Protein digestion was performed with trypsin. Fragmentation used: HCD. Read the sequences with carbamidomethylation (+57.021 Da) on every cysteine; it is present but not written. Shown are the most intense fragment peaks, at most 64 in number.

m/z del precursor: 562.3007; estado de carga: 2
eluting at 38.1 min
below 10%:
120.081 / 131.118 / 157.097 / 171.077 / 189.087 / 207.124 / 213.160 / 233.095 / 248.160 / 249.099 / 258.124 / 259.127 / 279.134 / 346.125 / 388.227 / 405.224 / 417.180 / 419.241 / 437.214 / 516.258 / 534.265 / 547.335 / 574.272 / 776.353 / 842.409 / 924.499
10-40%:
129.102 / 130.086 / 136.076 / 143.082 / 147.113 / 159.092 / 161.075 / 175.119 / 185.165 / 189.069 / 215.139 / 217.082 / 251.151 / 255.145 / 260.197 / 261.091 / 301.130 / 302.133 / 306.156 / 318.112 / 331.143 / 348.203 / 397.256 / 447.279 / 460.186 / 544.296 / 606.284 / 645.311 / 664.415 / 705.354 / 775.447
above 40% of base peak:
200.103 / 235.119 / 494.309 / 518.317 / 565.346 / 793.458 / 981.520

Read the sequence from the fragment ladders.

A precursor at m/z 562.3007 with charge 2+ means a neutral mass of 1122.587 Da.

y series, reading in from the C-terminus, initial value water plus a proton (19.018):
y1 147.113: +128.095 = K
y2 260.197: +113.084 = L/I
y3 397.256: +137.059 = H
y4 494.309: +97.053 = P
y5 565.346: +71.037 = A
y6 664.415: +99.069 = V
y7 793.458: +129.043 = E
y8 924.499: +131.041 = M
y9 981.520: +57.021 = G
Last y ion to whole peptide (MH+): 142.07 = tentatively A + A

Reading the b ions from the N-terminus, with a proton (1.007) as the start:
b 143.082: +142.075 = tentatively A + A
b 200.103: +57.021 = G
b 331.143: +131.040 = M
b 460.186: +129.043 = E

That gives [142.075 Da]GMEVAPHLK; these steps do not settle the rest. Read L as L or I.

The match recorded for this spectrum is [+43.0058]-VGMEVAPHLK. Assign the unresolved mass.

142.075: [+43.0058]-V, 142.074 by calculation
Total: 1122.586 Da calculated, 1122.587 Da from the precursor.

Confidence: 0.99
Annotation: 494.309 = y4; 981.520 = y9; 200.103 = b2; 793.458 = y7; 565.346 = y5; 235.119 = internal PH; 664.415 = y6; 260.197 = y2; 397.256 = y3; 143.082 = b1; 147.113 = y1; 129.102 = y1-H2O; 318.112 = internal GME; 775.447 = y7-H2O; 331.143 = b3; 261.091 = internal ME; 348.203 = internal PHL; 306.156 = internal APH; 251.151 = internal HL; 130.086 = y1-NH3; 189.069 = internal GM; 460.186 = b4; 161.075 = internal GM-CO; 924.499 = y8; 417.180 = internal GMEV; 419.241 = internal APHL; 207.124 = internal PH-CO; 233.095 = internal ME-CO; 405.224 = internal VAPH; 388.227 = y7-H2O++